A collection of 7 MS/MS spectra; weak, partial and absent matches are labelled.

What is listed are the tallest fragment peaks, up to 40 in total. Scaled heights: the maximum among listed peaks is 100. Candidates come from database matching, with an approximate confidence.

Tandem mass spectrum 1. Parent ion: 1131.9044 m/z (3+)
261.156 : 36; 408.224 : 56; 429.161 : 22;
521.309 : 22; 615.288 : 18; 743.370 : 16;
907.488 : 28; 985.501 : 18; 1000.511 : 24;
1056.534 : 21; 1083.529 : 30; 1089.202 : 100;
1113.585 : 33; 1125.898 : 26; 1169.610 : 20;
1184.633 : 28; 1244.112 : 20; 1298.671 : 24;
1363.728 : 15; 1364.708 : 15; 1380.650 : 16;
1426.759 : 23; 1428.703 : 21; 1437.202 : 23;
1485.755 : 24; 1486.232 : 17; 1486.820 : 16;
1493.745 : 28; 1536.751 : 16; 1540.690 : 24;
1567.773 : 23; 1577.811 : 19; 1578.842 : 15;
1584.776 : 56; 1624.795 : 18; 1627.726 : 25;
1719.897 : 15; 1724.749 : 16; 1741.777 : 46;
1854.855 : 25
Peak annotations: 261.156 [y2] | 408.224 [y3] | 521.309 [y4] | 907.488 [y8] | 1540.690 [y13] | 1627.726 [y14] | 1741.777 [y15] | 1854.855 [y16] | 1584.776 [y29++] | 1089.202 [y30+++] | 743.370 [b7] | 1000.511 [b10] | 1113.585 [b11] | 1184.633 [b12] | 1426.759 [b14] | 1244.112 [b23++] | 1380.650 [b26++] | 1437.202 [b27++] | 1493.745 [b28++] | 1724.749 [y15-NH3] | 1624.795 [y30-NH3++] | 1125.898 [precursor-H2O+++]
Match: KPPTFGDASVIALELLNSGYEFDEGSIIFNK and a sodium ion in place of a proton (+21.982 Da), position not fixed by the fragments
Posterior probability: 90%
Close rivals: n/a
Precursor neutral mass: 3392.691 Da

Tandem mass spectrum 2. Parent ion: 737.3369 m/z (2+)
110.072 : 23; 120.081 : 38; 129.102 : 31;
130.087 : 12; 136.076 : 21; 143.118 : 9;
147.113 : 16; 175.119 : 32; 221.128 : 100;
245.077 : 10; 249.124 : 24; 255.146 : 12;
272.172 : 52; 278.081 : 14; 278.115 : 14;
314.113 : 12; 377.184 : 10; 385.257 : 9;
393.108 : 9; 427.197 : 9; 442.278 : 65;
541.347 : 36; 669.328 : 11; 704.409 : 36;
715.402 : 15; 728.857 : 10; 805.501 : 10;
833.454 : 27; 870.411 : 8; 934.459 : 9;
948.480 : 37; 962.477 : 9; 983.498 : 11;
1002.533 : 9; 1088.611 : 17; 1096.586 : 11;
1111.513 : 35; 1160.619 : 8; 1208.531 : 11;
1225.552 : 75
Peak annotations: 175.119 [y1] | 272.172 [y2] | 385.257 [y3] | 442.278 [y4] | 541.347 [y5] | 704.409 [y6] | 833.454 [y7] | 948.480 [y8] | 1111.513 [y9] | 1225.552 [y10] | 249.124 [b2] | 255.146 [y2-NH3] | 1208.531 [y10-NH3] | 221.128 [a2] | 245.077 [internal DE] | 278.081 [internal NM(+31.99)] | 393.108 [internal NM(+31.99)D] | 120.081 [immonium F] | 136.076 [immonium Y]
Match: TFNM(+31.99)DEYVGLPR
Posterior probability: 90%
Close rivals: n/a
Modifications: dioxidation on M4
Monoisotopic mass: 1472.6606 Da
Precursor neutral mass: 1472.659 Da
Order not shown by the fragments: T1-F2

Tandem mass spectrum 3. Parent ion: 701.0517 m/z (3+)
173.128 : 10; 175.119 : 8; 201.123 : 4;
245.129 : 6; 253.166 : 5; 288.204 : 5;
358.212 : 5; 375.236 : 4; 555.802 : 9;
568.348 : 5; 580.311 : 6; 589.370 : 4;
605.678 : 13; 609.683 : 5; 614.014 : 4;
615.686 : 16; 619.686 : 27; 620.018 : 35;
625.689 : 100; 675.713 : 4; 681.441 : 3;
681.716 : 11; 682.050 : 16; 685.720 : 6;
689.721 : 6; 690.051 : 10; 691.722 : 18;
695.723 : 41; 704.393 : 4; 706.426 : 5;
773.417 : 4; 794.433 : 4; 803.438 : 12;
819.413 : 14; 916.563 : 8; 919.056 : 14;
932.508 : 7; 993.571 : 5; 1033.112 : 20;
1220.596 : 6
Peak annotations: 175.119 [y1] | 375.236 [y3] | 589.370 [y5] | 704.393 [y6] | 819.413 [y7] | 932.508 [y8] | 1220.596 [y11] | 201.123 [b2] | 245.129 [y2-NH3] | 358.212 [y3-NH3] | 173.128 [a2]
Match: TVPFLPLLGGC(+71.04)IDDTILSR
Posterior probability: 40%
Close rivals: n/a
Precursor neutral mass: 2100.133 Da

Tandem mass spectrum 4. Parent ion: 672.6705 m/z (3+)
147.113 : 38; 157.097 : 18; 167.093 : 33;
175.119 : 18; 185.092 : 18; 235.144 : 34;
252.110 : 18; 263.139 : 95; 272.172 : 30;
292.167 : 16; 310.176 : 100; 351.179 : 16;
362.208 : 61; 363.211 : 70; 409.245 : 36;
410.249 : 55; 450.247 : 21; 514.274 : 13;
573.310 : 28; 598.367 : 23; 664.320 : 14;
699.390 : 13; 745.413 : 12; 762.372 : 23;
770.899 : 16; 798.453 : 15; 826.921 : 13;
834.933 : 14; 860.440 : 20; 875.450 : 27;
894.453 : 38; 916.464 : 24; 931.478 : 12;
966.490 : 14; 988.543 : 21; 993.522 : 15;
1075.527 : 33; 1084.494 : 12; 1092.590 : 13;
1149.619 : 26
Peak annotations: 175.119 [y1] | 514.274 [y4] | 699.390 [y5] | 798.453 [y6] | 770.899 [y12++] | 834.933 [y13++] | 916.464 [y14++] | 185.092 [b2] | 573.310 [y9-H2O++] | 157.097 [a2]
Match: SPYQEFTDHLVK(+57.02)THTR
Posterior probability: 35%
Close rivals: n/a
Precursor neutral mass: 2014.990 Da

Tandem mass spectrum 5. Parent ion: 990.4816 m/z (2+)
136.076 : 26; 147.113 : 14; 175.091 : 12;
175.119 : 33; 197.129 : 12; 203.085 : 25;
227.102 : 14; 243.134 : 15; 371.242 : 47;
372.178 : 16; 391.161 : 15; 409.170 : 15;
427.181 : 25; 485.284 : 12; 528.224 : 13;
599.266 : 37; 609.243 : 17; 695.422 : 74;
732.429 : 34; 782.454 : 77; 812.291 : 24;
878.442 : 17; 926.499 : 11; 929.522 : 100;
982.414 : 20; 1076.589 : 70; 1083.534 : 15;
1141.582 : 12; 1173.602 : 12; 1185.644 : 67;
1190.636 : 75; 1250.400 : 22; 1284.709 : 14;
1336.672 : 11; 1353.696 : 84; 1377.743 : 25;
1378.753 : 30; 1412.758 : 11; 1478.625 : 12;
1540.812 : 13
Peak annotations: 175.119 [y1] | 371.242 [y3] | 485.284 [y4] | 695.422 [y6] | 782.454 [y7] | 929.522 [y8] | 1076.589 [y9] | 1190.636 [y10] | 1353.696 [y11] | 1173.602 [y10-NH3] | 1336.672 [y11-NH3] | 197.129 [internal PV] | 136.076 [immonium Y]
Match: ATEN(-17.03)DIYNFFSPLNPVR
Posterior probability: 65%
Close rivals: n/a
Precursor neutral mass: 1978.949 Da

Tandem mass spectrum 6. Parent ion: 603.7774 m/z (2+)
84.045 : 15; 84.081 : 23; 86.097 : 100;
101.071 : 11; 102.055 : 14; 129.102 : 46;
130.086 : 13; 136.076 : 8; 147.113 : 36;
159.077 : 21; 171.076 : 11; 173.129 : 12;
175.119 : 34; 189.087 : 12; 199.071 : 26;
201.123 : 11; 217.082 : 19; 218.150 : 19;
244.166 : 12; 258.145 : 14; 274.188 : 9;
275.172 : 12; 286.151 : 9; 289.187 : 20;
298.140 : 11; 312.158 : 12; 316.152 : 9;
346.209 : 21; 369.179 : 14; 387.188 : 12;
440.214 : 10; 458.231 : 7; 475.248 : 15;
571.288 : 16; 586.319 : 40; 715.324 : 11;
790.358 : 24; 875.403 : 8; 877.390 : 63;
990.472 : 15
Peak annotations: 147.113 [y1] | 275.172 [y2] | 346.209 [y3] | 475.248 [y4] | 790.358 [y6] | 877.390 [y7] | 990.472 [y8] | 217.082 [b2] | 129.102 [y1-H2O] | 130.086 [y1-NH3] | 258.145 [y2-NH3] | 199.071 [b2-H2O] | 312.158 [b3-H2O] | 102.055 [a1] | 189.087 [a2] | 173.129 [internal SL-CO] | 201.123 [internal SL] | 369.179 [internal LSE(+57.02)-H2O] | 387.188 [internal LSE(+57.02)] | 84.045 [immonium E-H2O] | 84.081 [immonium K-NH3] | 86.097 [immonium L/I] | 101.071 [immonium Q]
Match: ESLSE(+57.02)EEAQK
Posterior probability: 35%
Close rivals: ESLSEE(+57.02)EAQK (confidence 35%)
Too few site-determining ions to place the modification firmly.
Precursor neutral mass: 1205.540 Da

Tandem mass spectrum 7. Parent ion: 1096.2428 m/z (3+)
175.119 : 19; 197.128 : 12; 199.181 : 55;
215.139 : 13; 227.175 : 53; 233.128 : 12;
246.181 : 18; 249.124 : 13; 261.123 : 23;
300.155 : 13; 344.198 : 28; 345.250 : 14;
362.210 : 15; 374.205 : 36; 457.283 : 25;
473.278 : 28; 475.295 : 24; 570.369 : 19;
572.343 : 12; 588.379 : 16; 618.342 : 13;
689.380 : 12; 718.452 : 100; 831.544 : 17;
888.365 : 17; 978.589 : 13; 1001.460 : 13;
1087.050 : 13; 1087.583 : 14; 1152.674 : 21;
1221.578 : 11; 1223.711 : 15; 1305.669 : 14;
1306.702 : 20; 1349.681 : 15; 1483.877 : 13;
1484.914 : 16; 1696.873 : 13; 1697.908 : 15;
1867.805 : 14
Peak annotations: 246.181 [y2] | 345.250 [y3] | 718.452 [y6] | 831.544 [y7] | 978.589 [y8] | 1152.674 [y10] | 1223.711 [y11] | 1696.873 [y15] | 227.175 [b2] | 475.295 [b4] | 588.379 [b5] | 457.283 [b4-H2O] | 570.369 [b5-H2O] | 199.181 [a2] | 197.128 [internal TL-H2O] | 215.139 [internal TL] | 233.128 [internal PY-CO] | 249.124 [internal FT] | 261.123 [internal PY] | 344.198 [internal LFT-H2O] | 362.210 [internal LFT] | 374.205 [internal IPY] | 473.278 [internal PYLV] | 572.343 [internal PYLVV]
Match: LLFTLLSEEEYHLTENEASSFIPYLVVK with an M+2 precursor
Posterior probability: 85%
Close rivals: n/a
Modifications: none
Monoisotopic mass: 3283.6904 Da
Precursor neutral mass: 3285.707 Da (M+2 peak)
Order not shown by the fragments: F3-T4, L6-L13, T14-E17, P23-L25, V27-K28

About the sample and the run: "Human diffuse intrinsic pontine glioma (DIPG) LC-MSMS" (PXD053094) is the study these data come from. This sample is of Homo sapiens origin. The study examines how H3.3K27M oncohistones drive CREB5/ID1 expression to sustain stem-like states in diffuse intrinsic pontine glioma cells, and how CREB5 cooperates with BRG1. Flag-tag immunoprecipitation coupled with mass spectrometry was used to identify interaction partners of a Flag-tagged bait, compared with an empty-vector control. Recorded for this sample: material: anti-Flag immunoprecipitate from whole-cell lysate; extract: Flag affinity pull-down, SDS-PAGE gel bands. Digestion of the proteins employed trypsin. MS/MS on Q Exactive HF, fragmentation by HCD.